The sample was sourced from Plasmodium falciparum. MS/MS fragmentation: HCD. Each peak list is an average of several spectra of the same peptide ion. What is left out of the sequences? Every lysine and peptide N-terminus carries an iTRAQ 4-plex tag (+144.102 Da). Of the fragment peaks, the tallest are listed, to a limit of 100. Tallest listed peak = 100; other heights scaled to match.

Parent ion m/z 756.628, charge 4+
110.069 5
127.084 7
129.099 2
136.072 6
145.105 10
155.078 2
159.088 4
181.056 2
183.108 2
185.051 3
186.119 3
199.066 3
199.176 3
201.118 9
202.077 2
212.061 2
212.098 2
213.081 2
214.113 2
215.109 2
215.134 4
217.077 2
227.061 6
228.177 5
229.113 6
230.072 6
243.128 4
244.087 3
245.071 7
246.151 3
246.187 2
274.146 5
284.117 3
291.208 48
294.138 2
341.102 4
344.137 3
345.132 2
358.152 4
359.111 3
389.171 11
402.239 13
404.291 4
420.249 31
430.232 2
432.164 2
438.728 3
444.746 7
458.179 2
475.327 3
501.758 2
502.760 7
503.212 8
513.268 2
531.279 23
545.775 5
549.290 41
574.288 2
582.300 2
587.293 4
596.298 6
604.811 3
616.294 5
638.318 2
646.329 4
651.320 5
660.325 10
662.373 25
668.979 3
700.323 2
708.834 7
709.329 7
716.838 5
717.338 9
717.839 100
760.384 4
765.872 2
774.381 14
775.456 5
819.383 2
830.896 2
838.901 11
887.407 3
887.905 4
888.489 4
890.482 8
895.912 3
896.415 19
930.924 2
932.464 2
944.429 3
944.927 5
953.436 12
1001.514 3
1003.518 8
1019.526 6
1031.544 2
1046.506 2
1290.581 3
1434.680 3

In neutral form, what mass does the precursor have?
The calculation (m/z − 1.00728) × 4 returns 3022.483 Da.

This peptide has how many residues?
The peptide is 22 residues long.

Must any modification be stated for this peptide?
No, none to report.

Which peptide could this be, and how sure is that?
EDNIKDSTQDIEDNVEDLIEEK - high

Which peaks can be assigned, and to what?
145.105 cleaved tag, 186.119 int(NV-CO), 201.118 int(DI-CO), 202.077 int(DN-CO), 214.113 int(NV), 215.134 int(IE-CO), 217.077 int(ED-CO), 227.061 int(ED-H2O), 229.113 int(DI), 230.072 int(DN), 243.128 int(IE), 244.087 int(QD), 245.071 int(ED), 246.151 a1, 274.146 b1, 291.208 y1, 341.102 int(EDN-H2O), 344.137 int(VED), 345.132 int(TQD), 358.152 int(DIE), 359.111 int(EDN), 389.171 b2, 402.239 y2-H2O, 420.249 y2, 432.164 int(DSTQ), 444.746 b5^2, 458.179 int(EDNV), 501.758 y7-NH3^2, 503.212 b3, 531.279 y3-H2O, 545.775 b7^2, 549.290 y3, 587.293 b8-H2O^2, 596.298 b8^2, 616.294 b4, 651.320 b9-H2O^2, 660.325 b9^2, 662.373 y4, 708.834 b10-H2O^2, 709.329 b10-NH3^2, 717.839 b10^2, 765.872 b11-NH3^2, 774.381 b11^2, 775.456 y5, 838.901 b12^2, 887.407 b13-H2O^2, 887.905 b13-NH3^2, 888.489 b5, 890.482 y6, 896.415 b13^2, 944.429 b14-H2O^2, 944.927 b14-NH3^2, 953.436 b14^2, 1001.514 y7-H2O, 1003.518 b6, 1019.526 y7, 1434.680 b10

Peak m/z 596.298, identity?
That's b8^2 at m/z 596.298, in other words the first 8 residues (EDNIKDST), charge 2+.

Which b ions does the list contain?
b1, b2, b3, b4, b5, b6, b7, b8, b9, b10, b11, b12, b13 and b14.

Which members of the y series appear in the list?
y1, y2, y3, y4, y5, y6 and y7.